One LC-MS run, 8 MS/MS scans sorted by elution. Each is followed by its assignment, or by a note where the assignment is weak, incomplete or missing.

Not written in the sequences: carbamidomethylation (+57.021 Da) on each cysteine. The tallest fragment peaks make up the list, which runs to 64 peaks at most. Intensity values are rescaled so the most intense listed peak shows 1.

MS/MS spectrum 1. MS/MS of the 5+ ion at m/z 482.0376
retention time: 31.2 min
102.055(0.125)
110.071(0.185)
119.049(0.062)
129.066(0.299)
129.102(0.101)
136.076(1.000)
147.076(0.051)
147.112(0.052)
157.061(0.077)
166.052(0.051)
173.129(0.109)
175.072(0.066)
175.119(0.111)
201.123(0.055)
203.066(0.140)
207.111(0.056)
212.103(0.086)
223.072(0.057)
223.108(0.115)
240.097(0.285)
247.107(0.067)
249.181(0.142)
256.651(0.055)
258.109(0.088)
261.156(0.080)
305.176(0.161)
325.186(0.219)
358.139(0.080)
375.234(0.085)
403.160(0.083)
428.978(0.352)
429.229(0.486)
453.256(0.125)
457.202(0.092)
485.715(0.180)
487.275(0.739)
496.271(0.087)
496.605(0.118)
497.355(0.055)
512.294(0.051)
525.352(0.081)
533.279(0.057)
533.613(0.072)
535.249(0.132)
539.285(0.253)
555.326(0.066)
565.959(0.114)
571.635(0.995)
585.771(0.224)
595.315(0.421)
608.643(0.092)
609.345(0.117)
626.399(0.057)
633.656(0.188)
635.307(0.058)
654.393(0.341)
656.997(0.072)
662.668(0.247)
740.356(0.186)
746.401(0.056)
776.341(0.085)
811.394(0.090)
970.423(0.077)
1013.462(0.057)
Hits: {"EQYSDAPEEIRDARHPHVTR": "confident, 99%"}
Error: +1.8 ppm
Bonds covered: 14 of 19
Assignments:
mz,ion
102.06,a1
110.07,immonium H
136.08,immonium Y
173.13,internal-VT-28
175.07,internal-SD-28
175.12,y1
201.12,internal-VT
203.07,internal-SD
240.10,b2-18
256.65,y4^2+
258.11,b2
305.18,y5^2+
325.19,y8^3+
375.23,y3
403.16,b3-18
453.26,y11^3+
487.28,y8^2+
496.27,y12^3+
496.61,y12^3+ isotope
512.29,y4
539.29,y13^3+
571.64,y14^3+
595.32,y15^3+
609.35,y5
633.66,y16^3+
662.67,y17^3+
740.36,internal-PEEIRD
746.40,y6

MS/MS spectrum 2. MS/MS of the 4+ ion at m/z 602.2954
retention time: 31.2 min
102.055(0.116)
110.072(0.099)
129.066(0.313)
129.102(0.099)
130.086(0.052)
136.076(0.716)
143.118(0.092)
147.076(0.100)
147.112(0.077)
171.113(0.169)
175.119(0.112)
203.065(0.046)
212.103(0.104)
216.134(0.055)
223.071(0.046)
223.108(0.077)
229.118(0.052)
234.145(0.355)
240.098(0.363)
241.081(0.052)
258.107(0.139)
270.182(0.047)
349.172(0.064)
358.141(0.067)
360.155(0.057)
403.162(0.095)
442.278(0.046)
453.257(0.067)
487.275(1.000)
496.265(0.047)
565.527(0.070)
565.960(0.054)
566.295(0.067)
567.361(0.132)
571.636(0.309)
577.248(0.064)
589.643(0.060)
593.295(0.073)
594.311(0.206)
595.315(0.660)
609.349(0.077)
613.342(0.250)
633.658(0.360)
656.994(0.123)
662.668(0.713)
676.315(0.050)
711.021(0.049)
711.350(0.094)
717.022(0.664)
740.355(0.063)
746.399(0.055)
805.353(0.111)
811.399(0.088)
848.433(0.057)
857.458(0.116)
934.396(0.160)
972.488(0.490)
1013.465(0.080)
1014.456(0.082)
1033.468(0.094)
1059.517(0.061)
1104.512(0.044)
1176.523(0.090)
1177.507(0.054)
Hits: {"EQYSDAPEEIRDARHPHVTR": "confident, 99%"}
Error: +2.2 ppm
Bonds covered: 10 of 19
Assignments:
mz,ion
102.06,a1
110.07,immonium H
136.08,immonium Y
175.12,y1
203.07,internal-SD
240.10,b2-18
241.08,b2-17
258.11,b2
403.16,b3-18
453.26,y11^3+
487.28,y8^2+
571.64,y14^3+
595.32,y15^3+
609.35,y5
633.66,y16^3+
662.67,y17^3+
717.02,y18^3+
740.36,internal-PEEIRD
746.40,y6
848.43,y14-17^2+

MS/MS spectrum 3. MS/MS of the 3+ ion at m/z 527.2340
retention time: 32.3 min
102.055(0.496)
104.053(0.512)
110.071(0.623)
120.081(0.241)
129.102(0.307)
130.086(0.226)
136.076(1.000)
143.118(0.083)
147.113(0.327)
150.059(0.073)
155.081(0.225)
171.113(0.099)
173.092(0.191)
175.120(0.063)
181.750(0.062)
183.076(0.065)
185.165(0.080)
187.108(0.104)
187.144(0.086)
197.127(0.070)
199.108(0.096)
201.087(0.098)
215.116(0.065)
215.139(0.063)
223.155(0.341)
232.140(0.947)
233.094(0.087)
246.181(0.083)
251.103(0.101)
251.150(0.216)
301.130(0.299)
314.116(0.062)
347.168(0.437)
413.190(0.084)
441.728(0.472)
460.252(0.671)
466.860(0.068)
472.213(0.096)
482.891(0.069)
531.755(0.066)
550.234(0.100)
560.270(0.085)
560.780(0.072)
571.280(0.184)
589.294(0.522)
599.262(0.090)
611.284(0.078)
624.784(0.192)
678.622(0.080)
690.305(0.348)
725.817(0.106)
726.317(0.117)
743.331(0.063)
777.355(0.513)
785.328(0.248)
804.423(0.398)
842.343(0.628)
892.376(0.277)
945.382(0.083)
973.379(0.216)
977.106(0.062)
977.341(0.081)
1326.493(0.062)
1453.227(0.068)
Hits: {"EAMERAN(+0.98)GMELDGR": "confident, 99%"}
Error: +2.2 ppm
Bonds covered: 11 of 13
Assignments:
mz,ion
102.06,a1
104.05,immonium M
173.09,a2
175.12,y1
183.08,b2-18
201.09,b2
215.12,y2-17
232.14,y2
314.12,b3-18
347.17,y3
460.25,y4
472.21,internal-ERAN(+0.98)
560.27,y10^2+
571.28,y5-18
589.29,y5
599.26,b5-18
624.78,y11^2+
690.31,y12^2+
725.82,y13^2+
726.32,y13^2+ isotope
777.36,y7
785.33,b7-18
842.34,b8-18
892.38,y8
973.38,b9-18

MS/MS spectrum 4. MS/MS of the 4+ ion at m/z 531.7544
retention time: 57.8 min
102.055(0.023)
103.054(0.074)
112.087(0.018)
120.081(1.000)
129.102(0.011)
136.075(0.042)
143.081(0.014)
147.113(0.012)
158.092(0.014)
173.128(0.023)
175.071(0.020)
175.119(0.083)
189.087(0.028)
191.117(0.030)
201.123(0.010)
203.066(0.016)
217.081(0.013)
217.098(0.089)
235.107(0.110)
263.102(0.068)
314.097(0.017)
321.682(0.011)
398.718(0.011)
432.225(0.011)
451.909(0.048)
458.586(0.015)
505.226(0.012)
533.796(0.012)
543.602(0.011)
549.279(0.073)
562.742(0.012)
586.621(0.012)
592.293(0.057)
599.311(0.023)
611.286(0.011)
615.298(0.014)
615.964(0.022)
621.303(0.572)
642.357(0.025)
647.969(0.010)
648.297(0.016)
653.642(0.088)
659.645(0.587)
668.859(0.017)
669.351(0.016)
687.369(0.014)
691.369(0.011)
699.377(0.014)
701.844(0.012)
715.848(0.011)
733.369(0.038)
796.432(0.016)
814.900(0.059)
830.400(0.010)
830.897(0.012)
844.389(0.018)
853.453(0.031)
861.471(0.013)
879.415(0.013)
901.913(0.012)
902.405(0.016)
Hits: {"FDSEYERMGRGPGPLQER": "confident, 99%"}
Error: +1.4 ppm
Bonds covered: 12 of 17
Assignments:
mz,ion
102.06,immonium E
112.09,immonium R-17
120.08,immonium F
136.08,immonium Y
158.09,y1-17
175.07,internal-DS-28
175.12,y1
189.09,internal-SE-28
203.07,internal-DS
217.08,internal-SE
235.11,a2
263.10,b2
321.68,y5^2+
398.72,y7^2+
451.91,y12^3+
533.80,y10^2+
549.28,y14^3+
592.29,y15^3+
599.31,y11^2+
621.30,y16^3+
642.36,y5
659.65,y17^3+
699.38,y6
733.37,y13-17^2+
796.43,y7
814.90,y14-17^2+
853.45,y8
879.42,y15-17^2+
901.91,b16-18^2+
902.41,b16-17^2+

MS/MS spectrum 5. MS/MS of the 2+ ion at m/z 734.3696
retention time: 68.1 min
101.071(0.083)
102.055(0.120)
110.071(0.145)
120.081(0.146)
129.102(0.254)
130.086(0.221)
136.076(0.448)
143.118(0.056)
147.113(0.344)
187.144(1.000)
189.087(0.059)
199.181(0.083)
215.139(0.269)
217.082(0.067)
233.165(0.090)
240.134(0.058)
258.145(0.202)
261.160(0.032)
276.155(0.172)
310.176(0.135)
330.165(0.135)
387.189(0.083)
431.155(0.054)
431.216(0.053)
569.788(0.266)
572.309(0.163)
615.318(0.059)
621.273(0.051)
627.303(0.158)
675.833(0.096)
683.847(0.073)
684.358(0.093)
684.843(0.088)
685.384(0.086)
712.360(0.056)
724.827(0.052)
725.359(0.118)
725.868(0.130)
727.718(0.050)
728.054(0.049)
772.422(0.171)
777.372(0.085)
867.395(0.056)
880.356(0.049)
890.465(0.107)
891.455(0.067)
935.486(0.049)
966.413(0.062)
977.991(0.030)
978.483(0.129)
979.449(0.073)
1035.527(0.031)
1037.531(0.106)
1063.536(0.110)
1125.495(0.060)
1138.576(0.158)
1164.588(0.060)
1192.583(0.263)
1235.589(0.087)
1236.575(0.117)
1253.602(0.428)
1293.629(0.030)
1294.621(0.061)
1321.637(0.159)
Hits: {"TLDTFLRSEEEK": "confident, 99%"}
Error: -0.4 ppm
Bonds covered: 10 of 11
Assignments:
mz,ion
102.06,immonium E
120.08,immonium F
129.10,y1-18
130.09,y1-17
147.11,y1
187.14,a2
189.09,internal-DT-28
215.14,b2
217.08,internal-DT
233.17,internal-FL-28
258.15,y2-18
261.16,internal-FL
276.16,y2
330.17,b3
387.19,y3-18
431.22,b4
569.79,y9^2+
621.27,y5
627.30,y10^2+
683.85,y11^2+
725.36,prec-18^2+
777.37,y6
890.47,y7
1037.53,y8
1063.54,b9
1138.58,y9
1164.59,a10
1192.58,b10
1235.59,y10-18
1236.58,y10-17
1253.60,y10
1293.63,a11
1321.64,b11

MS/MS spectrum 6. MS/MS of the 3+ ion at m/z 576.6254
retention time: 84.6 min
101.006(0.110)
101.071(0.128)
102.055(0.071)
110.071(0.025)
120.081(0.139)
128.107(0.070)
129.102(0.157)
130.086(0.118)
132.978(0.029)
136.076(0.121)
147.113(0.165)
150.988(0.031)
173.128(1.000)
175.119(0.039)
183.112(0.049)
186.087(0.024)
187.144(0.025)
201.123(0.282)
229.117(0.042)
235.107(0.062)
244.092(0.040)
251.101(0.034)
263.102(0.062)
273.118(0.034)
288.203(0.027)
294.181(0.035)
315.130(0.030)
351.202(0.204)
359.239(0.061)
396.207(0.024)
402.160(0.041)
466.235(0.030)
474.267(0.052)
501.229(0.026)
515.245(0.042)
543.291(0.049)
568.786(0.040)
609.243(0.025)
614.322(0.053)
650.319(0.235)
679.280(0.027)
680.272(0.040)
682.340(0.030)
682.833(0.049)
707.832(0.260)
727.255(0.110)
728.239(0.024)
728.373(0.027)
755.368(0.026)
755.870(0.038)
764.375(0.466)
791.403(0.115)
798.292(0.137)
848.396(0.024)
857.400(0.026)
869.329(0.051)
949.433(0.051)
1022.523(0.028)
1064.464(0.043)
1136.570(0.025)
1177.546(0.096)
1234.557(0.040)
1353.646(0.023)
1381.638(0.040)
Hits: {"TVIDYNGERTLDGFK": "confident, 99%"}
Error: +1.0 ppm
Bonds covered: 8 of 14
Assignments:
mz,ion
102.06,immonium E
120.08,immonium F
129.10,y1-18
130.09,y1-17
136.08,immonium Y
147.11,y1
173.13,a2
183.11,b2-18
201.12,b2
229.12,internal-ID
294.18,y2
351.20,y3
568.79,y10^2+
650.32,y11^2+
707.83,y12^2+
755.37,y13-18^2+
755.87,y13-18^2+ isotope
764.38,y13^2+
1022.52,y9
1136.57,y10

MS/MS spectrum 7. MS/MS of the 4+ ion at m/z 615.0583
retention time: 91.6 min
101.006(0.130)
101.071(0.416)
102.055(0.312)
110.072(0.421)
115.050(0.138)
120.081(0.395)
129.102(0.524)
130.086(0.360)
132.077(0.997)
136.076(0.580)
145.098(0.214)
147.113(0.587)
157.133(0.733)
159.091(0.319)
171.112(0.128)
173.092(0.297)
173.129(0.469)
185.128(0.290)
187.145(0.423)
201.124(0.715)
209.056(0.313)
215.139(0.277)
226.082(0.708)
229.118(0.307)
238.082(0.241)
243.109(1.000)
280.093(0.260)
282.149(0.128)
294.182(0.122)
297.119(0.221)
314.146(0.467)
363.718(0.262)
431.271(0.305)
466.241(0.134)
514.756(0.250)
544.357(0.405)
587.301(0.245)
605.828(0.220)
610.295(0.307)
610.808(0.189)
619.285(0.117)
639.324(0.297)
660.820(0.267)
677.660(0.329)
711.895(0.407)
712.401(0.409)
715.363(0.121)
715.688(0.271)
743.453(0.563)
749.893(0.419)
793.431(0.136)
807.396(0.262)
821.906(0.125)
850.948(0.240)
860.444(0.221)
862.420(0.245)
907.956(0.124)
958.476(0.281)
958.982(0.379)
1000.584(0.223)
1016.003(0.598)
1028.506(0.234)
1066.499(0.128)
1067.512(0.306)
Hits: {"NQALN(+0.98)TDNYGHDLASVQALQRK": "possible, 50%", "NQALNTDN(+0.98)YGHDLASVQALQRK": "possible, 45%"}
Too few site-determining ions to place the modification firmly.
Assignments (best match):
mz,ion
101.07,immonium Q
110.07,immonium H
129.10,y1-18
130.09,y1-17
136.08,immonium Y
147.11,y1
226.08,b2-17
243.11,b2
297.12,b3-17
314.15,b3
363.72,y6-17^2+
431.27,y3
544.36,y4
610.81,prec-17^4+
639.32,y17^3+
677.66,y18^3+
711.90,y13^2+
712.40,y13^2+ isotope
715.36,y19^3+
743.45,y6
793.43,y14^2+
907.96,y16^2+
958.48,y17^2+
958.98,y17^2+ isotope
1000.58,y9
1016.00,y18^2+

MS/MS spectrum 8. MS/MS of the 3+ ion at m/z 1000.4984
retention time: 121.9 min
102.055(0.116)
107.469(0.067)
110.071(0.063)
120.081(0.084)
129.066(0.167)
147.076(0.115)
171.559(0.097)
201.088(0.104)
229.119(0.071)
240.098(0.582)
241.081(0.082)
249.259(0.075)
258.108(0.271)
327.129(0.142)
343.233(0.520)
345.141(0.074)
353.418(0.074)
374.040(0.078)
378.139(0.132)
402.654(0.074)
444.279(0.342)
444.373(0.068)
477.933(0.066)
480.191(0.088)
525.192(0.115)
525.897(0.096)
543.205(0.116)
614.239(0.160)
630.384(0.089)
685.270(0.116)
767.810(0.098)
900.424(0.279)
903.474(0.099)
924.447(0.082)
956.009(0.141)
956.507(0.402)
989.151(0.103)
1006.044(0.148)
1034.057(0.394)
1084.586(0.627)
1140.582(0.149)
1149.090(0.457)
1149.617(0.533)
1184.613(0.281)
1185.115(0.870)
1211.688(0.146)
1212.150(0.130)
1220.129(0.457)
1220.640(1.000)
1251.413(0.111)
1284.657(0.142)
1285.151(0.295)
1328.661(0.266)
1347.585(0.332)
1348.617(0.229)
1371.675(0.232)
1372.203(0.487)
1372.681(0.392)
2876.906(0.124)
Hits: {"EQSSEAAETGVSENEENPVRIISVTPVK": "probable, 90%"}
Error: +0.1 ppm
Bonds covered: 12 of 27
Assignments:
mz,ion
102.06,a1
201.09,internal-EA
240.10,b2-18
241.08,b2-17
258.11,b2
327.13,b3-18
343.23,y3
345.14,b3
444.28,y4
543.21,b5-18
614.24,b6-18
630.38,y6
685.27,b7-18
903.47,y16-18^2+
956.01,y17^2+
1034.06,y19^2+
1084.59,y20^2+
1140.58,y21-17^2+
1149.09,y21^2+
1184.61,y22^2+
1220.13,y23^2+
1220.64,y23^2+ isotope
1284.66,y24^2+
1285.15,y24^2+ isotope
1371.68,y26^2+

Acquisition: The sample was obtained from Homo sapiens. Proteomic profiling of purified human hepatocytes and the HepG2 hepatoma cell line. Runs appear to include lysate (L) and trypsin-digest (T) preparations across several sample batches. The digesting enzyme was trypsin. The peptide ions were fragmented by HCD.